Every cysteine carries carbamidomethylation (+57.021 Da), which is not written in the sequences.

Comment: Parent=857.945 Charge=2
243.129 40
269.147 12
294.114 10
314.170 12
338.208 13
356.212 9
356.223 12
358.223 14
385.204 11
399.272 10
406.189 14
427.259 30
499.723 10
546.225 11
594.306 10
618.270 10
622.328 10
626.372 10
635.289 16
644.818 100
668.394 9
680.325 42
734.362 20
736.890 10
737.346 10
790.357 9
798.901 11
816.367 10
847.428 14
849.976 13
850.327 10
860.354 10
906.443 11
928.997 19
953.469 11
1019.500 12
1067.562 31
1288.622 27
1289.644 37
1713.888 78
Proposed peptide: LEIAPTAGDLVQTCAR (90%)
Molecular formula: C72H123N21O25S | Share of listed intensity explained: 47% | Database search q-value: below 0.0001 | Protein's organism: Caulobacter vibrioides | Observed mass: 1713.875 Da | Order not shown by the fragments: L1-E2, P5-A7, G8-L10, Q12-T13, C14-R16
Assignments:
| m/z | ion |
|---|---|
| 406.19 | y3 |
| 635.29 | y5 |
| 734.36 | y6 |
| 1019.50 | y9 |
| 1288.62 | y12 |
| 644.82 | y12^2+ |
| 680.33 | y13^2+ |
| 736.89 | y14^2+ |
| 243.13 | b2 |
| 356.22 | b3 |
| 427.26 | b4 |
| 618.27 | y5-17 |
| 338.21 | b3-18 |
| 314.17 | int EIA |

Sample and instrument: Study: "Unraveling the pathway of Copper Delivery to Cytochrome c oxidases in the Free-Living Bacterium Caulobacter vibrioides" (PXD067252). The sample was obtained from Caulobacter vibrioides NA1000. The sample: strain: NA1000; material: whole cells. Proteins were cut into peptides with trypsin. Instrument of acquisition: timsTOF Pro.